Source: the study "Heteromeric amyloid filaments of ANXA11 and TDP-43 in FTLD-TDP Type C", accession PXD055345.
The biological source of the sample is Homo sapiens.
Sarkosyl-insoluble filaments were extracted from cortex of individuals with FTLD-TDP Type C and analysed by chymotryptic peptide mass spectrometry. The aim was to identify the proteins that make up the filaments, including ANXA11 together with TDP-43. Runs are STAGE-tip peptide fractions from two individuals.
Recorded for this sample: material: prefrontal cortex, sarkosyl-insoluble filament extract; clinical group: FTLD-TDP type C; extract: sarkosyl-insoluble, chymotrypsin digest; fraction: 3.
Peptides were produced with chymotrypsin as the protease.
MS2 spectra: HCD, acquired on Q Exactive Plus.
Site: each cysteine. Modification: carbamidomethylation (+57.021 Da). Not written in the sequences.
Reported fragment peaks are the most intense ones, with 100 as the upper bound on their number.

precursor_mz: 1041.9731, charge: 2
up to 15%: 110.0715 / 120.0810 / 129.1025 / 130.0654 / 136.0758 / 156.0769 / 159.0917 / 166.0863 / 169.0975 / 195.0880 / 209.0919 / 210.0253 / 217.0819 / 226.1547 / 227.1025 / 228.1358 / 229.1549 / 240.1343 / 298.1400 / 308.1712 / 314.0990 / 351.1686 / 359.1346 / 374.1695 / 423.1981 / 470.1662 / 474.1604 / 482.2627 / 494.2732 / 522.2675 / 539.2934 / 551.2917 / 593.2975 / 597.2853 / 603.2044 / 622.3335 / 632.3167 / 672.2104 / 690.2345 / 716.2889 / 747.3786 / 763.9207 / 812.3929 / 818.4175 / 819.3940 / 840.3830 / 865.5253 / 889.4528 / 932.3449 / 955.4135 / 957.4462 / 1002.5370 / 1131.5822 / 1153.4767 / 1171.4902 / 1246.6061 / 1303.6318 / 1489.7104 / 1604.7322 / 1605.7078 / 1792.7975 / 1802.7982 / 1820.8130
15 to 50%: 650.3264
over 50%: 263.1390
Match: GHLDVQPAALEDGWDSEPF
Assignment confidence: 99%
Modifications: none
Formula: C93H131N23O32
Calculated monoisotopic mass: 2081.9330 Da
Share of listed intensity explained: 83%
Cleavages seen: 16 of 18
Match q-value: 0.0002
Protein match: Cytosolic non-specific dipeptidase (CNDP2, Q96KP4)
Protein positions: 98-116
Species: Homo sapiens
Precursor neutral mass: 2081.932 Da
Annotated peaks: 110.07: immonium H, 120.08: immonium F, 159.09: immonium W, 166.09: y1, 169.10: PA internal, 195.09: b2, 209.09: EP-H2O internal, 217.08: SE internal, 227.10: EP internal, 228.14: VQ internal, 240.13: PAA internal, 263.14: y2, 308.17: b3, 359.13: DGW internal, 374.17: y3-H2O, 423.20: b4, 474.16: DGWD internal, 482.26: PAALE internal, 494.27: a5, 522.27: b5, 597.29: PAALED internal, 622.33: a6, 632.32: b6-H2O, 650.33: b6, 747.38: b7, 818.42: b8, 889.45: b9, 1002.54: b10, 1131.58: b11, 1246.61: b12, 1303.63: b13, 1489.71: b14, 1604.73: b15, 1802.80: b17-H2O, 1820.81: b17